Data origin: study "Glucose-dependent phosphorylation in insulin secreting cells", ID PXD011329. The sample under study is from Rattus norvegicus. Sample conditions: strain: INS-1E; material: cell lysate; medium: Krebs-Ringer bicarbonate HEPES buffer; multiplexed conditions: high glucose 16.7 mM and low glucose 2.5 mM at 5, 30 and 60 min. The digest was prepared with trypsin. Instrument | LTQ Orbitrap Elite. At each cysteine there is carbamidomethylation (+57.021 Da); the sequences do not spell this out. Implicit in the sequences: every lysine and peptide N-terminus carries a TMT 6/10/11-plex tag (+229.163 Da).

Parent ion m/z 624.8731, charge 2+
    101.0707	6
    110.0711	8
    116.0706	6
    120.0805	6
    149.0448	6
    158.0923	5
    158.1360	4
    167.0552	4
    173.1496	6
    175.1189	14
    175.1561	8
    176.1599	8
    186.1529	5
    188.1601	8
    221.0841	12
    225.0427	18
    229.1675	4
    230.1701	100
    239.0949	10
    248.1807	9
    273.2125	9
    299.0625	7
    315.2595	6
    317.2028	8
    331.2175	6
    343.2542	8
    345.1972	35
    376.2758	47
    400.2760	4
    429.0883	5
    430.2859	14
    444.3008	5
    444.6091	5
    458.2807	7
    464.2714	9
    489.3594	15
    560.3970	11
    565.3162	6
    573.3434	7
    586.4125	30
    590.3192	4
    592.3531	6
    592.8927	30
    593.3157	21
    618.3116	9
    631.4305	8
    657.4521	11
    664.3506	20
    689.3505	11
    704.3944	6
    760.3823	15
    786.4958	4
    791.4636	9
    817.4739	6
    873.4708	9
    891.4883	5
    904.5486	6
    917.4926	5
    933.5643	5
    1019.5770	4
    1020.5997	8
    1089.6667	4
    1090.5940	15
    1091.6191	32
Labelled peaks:
* 376.28 = y1+
* 489.36 = y2+
* 560.40 = y3+
* 631.43 = y4+
* 791.46 = y5+
* 904.55 = y6+
* 345.20 = b1+
* 458.28 = b2+
* 618.31 = b3+
* 689.35 = b4+
* 760.38 = b5+
* 873.47 = b6+
* 317.20 = a1+
* 430.29 = a2+
* 590.32 = a3+
* 230.17 = whole tag
Call: DICAALK (prob. 0.99)
Calculated monoisotopic mass: 1247.7313 Da
Mass error: +0.2 ppm
Explained intensity: 41%
Bond coverage: 6 of 6
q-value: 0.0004